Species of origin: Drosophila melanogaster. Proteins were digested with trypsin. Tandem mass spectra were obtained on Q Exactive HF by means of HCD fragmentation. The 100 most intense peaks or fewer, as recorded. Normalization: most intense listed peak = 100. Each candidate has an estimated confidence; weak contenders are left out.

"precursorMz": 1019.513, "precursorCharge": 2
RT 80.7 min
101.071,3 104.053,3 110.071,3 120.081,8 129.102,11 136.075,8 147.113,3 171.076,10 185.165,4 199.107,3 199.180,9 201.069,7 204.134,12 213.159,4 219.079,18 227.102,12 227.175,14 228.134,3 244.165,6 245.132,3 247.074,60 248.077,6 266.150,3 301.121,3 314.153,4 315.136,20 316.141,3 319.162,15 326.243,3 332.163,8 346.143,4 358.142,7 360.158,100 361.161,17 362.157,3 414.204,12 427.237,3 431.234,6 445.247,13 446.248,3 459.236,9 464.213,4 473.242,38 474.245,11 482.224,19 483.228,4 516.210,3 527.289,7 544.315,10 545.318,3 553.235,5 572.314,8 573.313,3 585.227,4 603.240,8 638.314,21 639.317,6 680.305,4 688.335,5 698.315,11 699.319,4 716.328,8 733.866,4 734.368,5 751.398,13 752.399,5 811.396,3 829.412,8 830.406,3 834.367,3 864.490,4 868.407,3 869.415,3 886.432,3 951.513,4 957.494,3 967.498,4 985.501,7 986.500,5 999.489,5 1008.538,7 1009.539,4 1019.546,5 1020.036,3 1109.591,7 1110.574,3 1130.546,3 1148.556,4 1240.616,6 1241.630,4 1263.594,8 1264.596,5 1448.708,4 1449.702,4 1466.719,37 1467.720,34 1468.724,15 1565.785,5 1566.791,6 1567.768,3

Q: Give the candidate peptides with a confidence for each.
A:
- N[Deamidated]MIIVPEMTGSIIGVYN[Deamidated]GK (98%)

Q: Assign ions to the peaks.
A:
147.113  y1
204.134  y2
319.162  y3
482.224  y4
638.314  y6
751.398  y7
951.513  y9
1008.538  y10
1109.591  y11
1240.616  y12
1466.719  y14
733.866  y14^2
1565.785  y15
247.074  b2
360.158  b3
473.242  b4
572.314  b5
129.102  y1-18
464.213  y4-18
734.368  y7-17
1448.708  y14-18
1449.702  y14-17
219.079  a2
332.163  a3
445.247  a4
544.315  a5
185.165  internal IV-28
199.107  internal PE-28
199.180  internal II-28
213.159  internal IV
227.102  internal PE
227.175  internal II
245.132  internal MI
326.243  internal IIV
358.142  internal PEM
516.210  internal PEMTG
603.240  internal PEMTGS
104.053  immonium M
136.075  immonium Y
248.077  b2+i
361.161  b3+i
446.248  a4+i
474.245  b4+i
483.228  y4+i
545.318  a5+i
573.313  b5+i
639.317  y6+i
752.399  y7+i
1009.539  y10+i
1241.630  y12+i
1467.720  y14+i
1468.724  y14+2i
1566.791  y15+i

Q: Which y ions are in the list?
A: y1, y2, y3, y4, y6, y7, y9, y10, y11, y12, y14 and y15.

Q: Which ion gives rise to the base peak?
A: Assignment for m/z 360.158: b3, i.e. the first 3 residues (NMI), charge 1+.

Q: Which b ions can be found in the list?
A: b2, b3, b4 and b5.

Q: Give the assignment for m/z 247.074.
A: At m/z 247.074: b2, corresponding to the first 2 residues (NM), charge 1+.